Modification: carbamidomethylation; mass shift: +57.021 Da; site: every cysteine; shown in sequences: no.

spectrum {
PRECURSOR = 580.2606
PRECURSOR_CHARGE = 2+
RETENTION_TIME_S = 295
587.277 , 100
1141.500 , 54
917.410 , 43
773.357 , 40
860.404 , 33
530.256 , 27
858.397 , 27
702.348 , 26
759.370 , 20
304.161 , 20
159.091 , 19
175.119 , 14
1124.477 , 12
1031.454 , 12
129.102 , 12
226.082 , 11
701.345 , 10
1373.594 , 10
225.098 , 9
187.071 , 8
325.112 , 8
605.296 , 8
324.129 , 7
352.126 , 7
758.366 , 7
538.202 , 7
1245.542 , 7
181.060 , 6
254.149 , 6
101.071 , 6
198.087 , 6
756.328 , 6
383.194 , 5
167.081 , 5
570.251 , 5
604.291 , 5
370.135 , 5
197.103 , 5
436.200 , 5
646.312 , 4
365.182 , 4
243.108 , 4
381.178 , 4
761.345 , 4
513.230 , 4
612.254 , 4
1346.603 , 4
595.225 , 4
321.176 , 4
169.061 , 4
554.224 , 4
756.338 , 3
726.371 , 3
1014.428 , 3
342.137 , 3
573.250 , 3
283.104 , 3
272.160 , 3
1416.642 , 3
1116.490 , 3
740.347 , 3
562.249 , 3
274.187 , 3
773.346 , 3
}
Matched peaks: a1+ at 101.071, Imm-W at 159.091, y1+ at 175.119, b2-H2O+ at 225.098, b2-NH3+ at 226.082, b2+ at 243.108, b3-NH3+ at 283.104, y2+ at 304.161, b4-NH3+ at 370.135, y4-NH3+ at 513.230, y4+ at 530.256, y5-NH3+ at 570.251, y5+ at 587.277, b6-H2O+ at 612.254, y6-NH3+ at 756.328, y6+ at 773.357, y8+ at 917.410, y9-NH3+ at 1014.428, y9+ at 1031.454
Proposed sequence: QNGSWGPEER 99%
Mods: none
Error: +1.1 ppm
Bond coverage: 7 of 9
Observed mass: 1158.507 Da

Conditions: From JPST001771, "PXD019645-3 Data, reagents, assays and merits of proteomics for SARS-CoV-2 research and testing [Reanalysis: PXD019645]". Proteins were proteolysed with trypsin. The data come from Orbitrap Fusion Lumos.